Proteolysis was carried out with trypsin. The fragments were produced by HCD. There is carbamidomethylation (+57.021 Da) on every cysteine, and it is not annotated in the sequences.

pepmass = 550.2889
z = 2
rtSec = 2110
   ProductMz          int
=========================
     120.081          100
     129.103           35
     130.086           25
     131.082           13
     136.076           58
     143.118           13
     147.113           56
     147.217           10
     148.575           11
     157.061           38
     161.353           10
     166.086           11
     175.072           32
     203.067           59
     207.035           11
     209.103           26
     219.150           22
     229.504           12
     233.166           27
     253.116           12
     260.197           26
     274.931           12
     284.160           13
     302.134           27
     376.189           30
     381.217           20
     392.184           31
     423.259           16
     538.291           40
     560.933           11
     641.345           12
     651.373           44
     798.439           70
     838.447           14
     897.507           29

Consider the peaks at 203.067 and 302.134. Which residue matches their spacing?
Observed 99.067, residue mass 99.068, matched to valine (V).

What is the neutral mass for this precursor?
1098.563 Da, calculated as (m/z − 1.00728) × 2.

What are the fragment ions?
[(120.081, "immonium F"), (129.103, "y1-18"), (130.086, "y1-17"), (136.076, "immonium Y"), (147.113, "y1"), (175.072, "a2"), (203.067, "b2"), (260.197, "y2"), (302.134, "b3"), (376.189, "internal FLD"), (392.184, "internal LDY"), (423.259, "y3"), (538.291, "y4"), (651.373, "y5"), (798.439, "y6"), (897.507, "y7")]

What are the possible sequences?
{"SDVFLDYLK": 0.99}

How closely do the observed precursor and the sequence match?
Expected m/z 550.2871; deviation +3.2 ppm.